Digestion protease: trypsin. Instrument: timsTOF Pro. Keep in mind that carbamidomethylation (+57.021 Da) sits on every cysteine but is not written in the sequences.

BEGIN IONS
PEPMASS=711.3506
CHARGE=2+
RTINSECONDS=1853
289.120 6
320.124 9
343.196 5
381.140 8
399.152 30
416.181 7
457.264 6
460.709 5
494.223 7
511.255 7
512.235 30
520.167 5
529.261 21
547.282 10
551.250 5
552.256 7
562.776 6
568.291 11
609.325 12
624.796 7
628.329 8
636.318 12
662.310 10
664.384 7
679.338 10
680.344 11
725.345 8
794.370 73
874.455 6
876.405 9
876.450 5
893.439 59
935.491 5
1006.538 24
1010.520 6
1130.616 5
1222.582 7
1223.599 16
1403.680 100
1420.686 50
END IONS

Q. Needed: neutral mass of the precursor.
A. It is 1420.687 Da, since (m/z − 1.00728) × 2 gives that value.

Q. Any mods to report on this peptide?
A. No, there is none to report.

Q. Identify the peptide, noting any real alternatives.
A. QASELVDKVGFDN
P(correct): 99%

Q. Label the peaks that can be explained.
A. 794.370 [y7], 893.439 [y8], 399.152 [b4-NH3], 512.235 [b5-NH3], 1006.538 [y9], 529.261 [b5], 636.318 [b12-H2O^2+], 568.291 [y10^2+], 679.338 [y6], 662.310 [y6-NH3], 320.124 [int. GFD], 876.405 [y8-NH3], 628.329 [b6], 725.345 [b7-H2O], 511.255 [b5-H2O], 1222.582 [y11], 416.181 [b4], 1010.520 [b10-NH3], 343.196 [int. VDK], 551.250 [y5]

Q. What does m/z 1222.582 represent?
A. What appears at m/z 1222.582 is y11, namely the last 11 residues (SELVDKVGFDN), charge 1+.

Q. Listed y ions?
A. y5, y6, y7, y8, y9, y10 and y11.

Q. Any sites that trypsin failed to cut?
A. The sequence shows 1: after K8.